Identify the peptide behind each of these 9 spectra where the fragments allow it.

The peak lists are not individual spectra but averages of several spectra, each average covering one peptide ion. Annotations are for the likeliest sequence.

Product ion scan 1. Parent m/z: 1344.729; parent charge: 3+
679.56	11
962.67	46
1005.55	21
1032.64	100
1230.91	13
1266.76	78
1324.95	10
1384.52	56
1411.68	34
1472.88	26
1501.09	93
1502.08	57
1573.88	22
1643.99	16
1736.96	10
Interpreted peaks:
ion	m/z
b7	1005.55
y6	1032.64
b21++	1230.91
y23++	1384.52
b26++	1501.09
y12	1643.99
Likeliest peptide: [iTRAQ8plex]-QLAVMSAFLGPDQAATEQLLATDPQVAPWVQK[iTRAQ8plex]
P(correct): 60%

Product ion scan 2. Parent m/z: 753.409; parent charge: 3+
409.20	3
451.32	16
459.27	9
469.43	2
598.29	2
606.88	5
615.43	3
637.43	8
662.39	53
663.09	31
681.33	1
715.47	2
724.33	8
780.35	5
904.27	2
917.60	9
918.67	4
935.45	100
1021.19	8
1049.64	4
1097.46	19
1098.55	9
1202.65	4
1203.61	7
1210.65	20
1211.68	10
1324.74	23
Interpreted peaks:
ion	m/z
y1	451.32
b2-H2O	459.27
y3	637.43
b10++	662.39
y4	724.33
b5-H2O	780.35
y7-H2O	917.60
y7-H2O iso1	918.67
y7	935.45
b8	1097.46
b8 iso1	1098.55
b9	1210.65
b9 iso1	1211.68
Likeliest peptide: [iTRAQ8plex]-DGGTYIDAILPGGSADK[iTRAQ8plex]
P(correct): 90%
Chemical formula: C85[13C]14H160N24[15N]2O33
From protein: Protein MET1, chloroplastic (MET1, Q94BS2)
Residues: 106-122

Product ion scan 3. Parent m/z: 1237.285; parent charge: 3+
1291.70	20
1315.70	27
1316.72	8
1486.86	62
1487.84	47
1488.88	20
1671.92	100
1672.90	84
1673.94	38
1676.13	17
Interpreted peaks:
ion	m/z
y14	1486.86
y14 iso1	1487.84
y17	1671.92
y17 iso1	1672.90
Likeliest peptide: [iTRAQ8plex]-YRPSSAYNAPFYTTN[Deamidated]GGAPVSNNISSLTIGER
P(correct): 45%
Also possible: [iTRAQ8plex]-YRPSSAYN[Deamidated]APFYTTNGGAPVSNNISSLTIGER (5%); [iTRAQ8plex]-YRPSSAYNAPFYTTNGGAPVSNN[Deamidated]ISSLTIGER (5%)

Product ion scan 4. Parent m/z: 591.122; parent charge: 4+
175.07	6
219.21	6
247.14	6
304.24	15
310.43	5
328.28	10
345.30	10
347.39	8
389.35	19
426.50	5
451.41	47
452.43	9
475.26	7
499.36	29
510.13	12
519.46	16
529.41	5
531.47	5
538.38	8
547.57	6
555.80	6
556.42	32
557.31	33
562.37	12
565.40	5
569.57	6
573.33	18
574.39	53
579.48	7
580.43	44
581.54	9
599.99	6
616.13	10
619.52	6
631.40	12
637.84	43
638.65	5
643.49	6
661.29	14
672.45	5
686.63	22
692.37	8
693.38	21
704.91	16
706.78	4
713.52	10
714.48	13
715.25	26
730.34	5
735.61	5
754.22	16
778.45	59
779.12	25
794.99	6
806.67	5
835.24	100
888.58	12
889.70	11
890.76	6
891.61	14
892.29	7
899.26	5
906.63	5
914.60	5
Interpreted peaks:
ion	m/z
y3++	347.39
y1	451.41
b3++	499.36
y2-H2O	562.37
b2	565.40
y2	580.43
y2 iso1	581.54
y12+++	637.84
y3	693.38
b8++	704.91
b9++	778.45
y4	806.67
b10++	835.24
b11++	891.61
y11++	899.26
Likeliest peptide: [iTRAQ8plex]-FLK[iTRAQ8plex]PSVAGFLLQ[Deamidated]K[iTRAQ8plex]
P(correct): 99%
Chemical formula: C92[13C]21H185N24[15N]3O26

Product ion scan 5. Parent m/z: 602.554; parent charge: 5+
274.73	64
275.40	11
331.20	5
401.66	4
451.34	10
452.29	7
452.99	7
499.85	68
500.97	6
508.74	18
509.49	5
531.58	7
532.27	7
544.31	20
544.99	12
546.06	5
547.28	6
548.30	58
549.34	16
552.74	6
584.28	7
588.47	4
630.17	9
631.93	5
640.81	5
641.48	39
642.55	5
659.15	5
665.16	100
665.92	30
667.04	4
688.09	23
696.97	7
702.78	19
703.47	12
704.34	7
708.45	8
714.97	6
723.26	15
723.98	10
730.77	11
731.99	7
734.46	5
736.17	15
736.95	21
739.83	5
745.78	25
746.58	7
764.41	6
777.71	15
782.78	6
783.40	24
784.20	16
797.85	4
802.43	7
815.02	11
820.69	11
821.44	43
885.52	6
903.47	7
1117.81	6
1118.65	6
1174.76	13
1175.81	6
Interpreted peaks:
ion	m/z
y2++	274.73
y3++	331.20
y1	451.34
b8++	544.31
y2	548.30
y2 iso1	549.34
b3	588.47
y15+++	641.48
y16+++	665.16
y17+++	702.78
b4	703.47
b4 iso1	704.34
b12++	708.45
b5	802.43
b6-H2O	885.52
b6	903.47
b20++	1174.76
Likeliest peptide: [iTRAQ8plex]-LLGDVTIAN[Deamidated]GGVMPNIHNLLLPK[iTRAQ8plex]
P(correct): 98%
Chemical formula: C122[13C]14H230N34[15N]2O37S

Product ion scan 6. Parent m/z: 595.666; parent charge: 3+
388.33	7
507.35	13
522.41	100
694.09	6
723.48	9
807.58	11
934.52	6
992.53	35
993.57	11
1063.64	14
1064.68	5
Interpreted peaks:
ion	m/z
y5-H2O++	388.33
b2	507.35
y2	522.41
b6	992.53
b6 iso1	993.57
b7	1063.64
b7 iso1	1064.68
Likeliest peptide: [iTRAQ8plex]-AMLGEWAEAAK[iTRAQ8plex]
P(correct): 90%
Chemical formula: C66[13C]14H129N19[15N]2O22S
From protein: FAM10 family protein At4g22670 (At4g22670, Q93YR3)
Residues: 202-212

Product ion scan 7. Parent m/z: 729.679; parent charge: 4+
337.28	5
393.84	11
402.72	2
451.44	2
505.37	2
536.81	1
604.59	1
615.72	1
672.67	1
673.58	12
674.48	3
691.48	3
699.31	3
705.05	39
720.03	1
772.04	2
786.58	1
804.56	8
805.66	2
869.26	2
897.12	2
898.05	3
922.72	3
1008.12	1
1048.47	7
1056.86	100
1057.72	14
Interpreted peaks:
ion	m/z
y6++	337.28
b5-H2O++	393.84
b6++	451.44
b2	505.37
y6 or b4-H2O	673.58
b4	691.48
y18+++	705.05
b5	804.56
b5 iso1	805.66
y15++	922.72
y18++	1056.86
Likeliest peptide: [iTRAQ8plex]-TVVSIPNGPSALAVK[iTRAQ8plex]EAAWGLAR
P(correct): 90%
Chemical formula: C118[13C]14H219N35[15N]2O36

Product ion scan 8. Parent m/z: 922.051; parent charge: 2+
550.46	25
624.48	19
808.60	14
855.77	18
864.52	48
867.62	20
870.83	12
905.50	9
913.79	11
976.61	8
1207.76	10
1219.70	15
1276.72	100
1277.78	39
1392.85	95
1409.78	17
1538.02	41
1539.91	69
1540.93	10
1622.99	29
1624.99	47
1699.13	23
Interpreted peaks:
ion	m/z
y2	550.46
b3	624.48
y4	864.52
y7	1219.70
y8	1276.72
y8 iso1	1277.78
b9	1392.85
Likeliest peptide: [iTRAQ8plex]-YVGLELWQVK[iTRAQ8plex]
P(correct): 98%
Chemical formula: C74[13C]14H139N19[15N]2O21
From protein: Calreticulin-2 (CRT2, Q38858)
Residues: 317-326

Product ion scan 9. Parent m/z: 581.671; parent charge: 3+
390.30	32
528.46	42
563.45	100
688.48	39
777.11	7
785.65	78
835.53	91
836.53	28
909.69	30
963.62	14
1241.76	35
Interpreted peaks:
ion	m/z
b6++	528.46
y6	688.48
y7	835.53
y7 iso1	836.53
b8	1241.76
Likeliest peptide: [iTRAQ8plex]-DLYVIFEGLITR
P(correct): 90%
Chemical formula: C75[13C]7H131N18[15N]O22
From protein: Uncharacterized protein At4g15545 (At4g15545, Q93W28)
Residues: 323-334

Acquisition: Sample source (organism): Arabidopsis thaliana. Fragmentation used: CID. Fragments were measured at unit resolution, so match them within 0.5 m/z.